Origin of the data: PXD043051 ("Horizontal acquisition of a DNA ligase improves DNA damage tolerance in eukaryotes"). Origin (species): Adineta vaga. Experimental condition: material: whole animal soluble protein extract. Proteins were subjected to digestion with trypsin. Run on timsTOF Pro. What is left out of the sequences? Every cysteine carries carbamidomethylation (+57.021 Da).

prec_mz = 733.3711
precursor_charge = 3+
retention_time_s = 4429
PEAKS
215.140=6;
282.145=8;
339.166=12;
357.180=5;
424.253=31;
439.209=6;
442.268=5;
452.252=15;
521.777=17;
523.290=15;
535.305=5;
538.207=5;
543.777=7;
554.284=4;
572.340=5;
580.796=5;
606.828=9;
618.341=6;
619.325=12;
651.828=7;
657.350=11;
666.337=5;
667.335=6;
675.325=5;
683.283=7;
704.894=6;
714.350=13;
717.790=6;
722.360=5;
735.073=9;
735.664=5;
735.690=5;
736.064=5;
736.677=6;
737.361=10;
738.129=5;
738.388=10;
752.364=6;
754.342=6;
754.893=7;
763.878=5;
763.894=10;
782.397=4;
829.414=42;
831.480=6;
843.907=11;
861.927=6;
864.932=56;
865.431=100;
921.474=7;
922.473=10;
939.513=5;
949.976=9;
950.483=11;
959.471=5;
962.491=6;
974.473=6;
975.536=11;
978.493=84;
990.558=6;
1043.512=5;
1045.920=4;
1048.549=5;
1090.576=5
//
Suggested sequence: ELGGIAMVHAEN(+0.98)GSVITELEK, near certain, 98%
Chemical formula: C94H156N24O34S
Theoretical neutral mass: 2197.0936 Da
Share of listed intensity explained: 59%
Bond coverage: 11 of 20
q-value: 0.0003
Assignments: 865.431 y16++ iso1; 978.493 y19++; 864.932 y16++; 829.414 y15++; 523.290 b6-H2O+; 452.252 b5-H2O+; 714.350 y13++; 339.166 b4-H2O+; 619.325 y5+; 950.483 y18++ iso1; 975.536 y9+; 763.894 y14++; 949.976 y18++; 282.145 b3-H2O+; 754.893 y14-H2O++; 921.474 y17++; 215.140 a2+; 831.480 y7+; 1090.576 y10+; 357.180 b4+